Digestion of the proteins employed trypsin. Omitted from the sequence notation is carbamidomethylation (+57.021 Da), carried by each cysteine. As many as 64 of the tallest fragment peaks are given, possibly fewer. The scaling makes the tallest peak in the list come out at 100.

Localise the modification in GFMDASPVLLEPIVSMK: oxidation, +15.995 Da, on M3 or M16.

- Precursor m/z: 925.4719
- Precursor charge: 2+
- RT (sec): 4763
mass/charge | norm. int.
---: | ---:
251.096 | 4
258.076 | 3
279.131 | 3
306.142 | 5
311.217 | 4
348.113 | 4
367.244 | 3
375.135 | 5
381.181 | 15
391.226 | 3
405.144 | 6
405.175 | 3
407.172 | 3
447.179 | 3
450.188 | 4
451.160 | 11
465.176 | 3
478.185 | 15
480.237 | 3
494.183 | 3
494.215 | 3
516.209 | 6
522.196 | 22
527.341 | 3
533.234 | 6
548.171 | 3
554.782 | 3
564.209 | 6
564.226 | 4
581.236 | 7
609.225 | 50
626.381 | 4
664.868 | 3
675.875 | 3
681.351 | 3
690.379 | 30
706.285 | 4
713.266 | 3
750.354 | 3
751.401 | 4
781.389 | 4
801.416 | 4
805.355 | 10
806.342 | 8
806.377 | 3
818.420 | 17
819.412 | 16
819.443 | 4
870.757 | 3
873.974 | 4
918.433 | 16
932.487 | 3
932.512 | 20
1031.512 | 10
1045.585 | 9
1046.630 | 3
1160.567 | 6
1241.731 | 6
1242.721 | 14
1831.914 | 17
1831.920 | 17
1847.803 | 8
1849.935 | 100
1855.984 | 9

Localized to M16: GFMDASPVLLEPIVSM[Oxidation]K. Supporting ion data: b(5) at 522.196, b(6) at 609.225 and y(6) at 690.379. Fit: M16, not M3.

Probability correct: 99%
Ions assigned: 381.181 is y(3), 405.144 is MDAS internal, 451.160 is b(4), 465.176 is FMDA internal, 480.237 is y(4), 522.196 is b(5), 581.236 is a(6), 609.225 is b(6), 626.381 is y(6)-CH4SO, 664.868 is y(12) 2+, 690.379 is y(6), 706.285 is b(7), 801.416 is y(7)-H2O, 805.355 is b(8), 819.443 is y(7), 918.433 is b(9), 932.512 is y(8), 1031.512 is b(10), 1045.585 is y(9), 1160.567 is b(11), 1241.731 is y(11), 1849.935 is precursor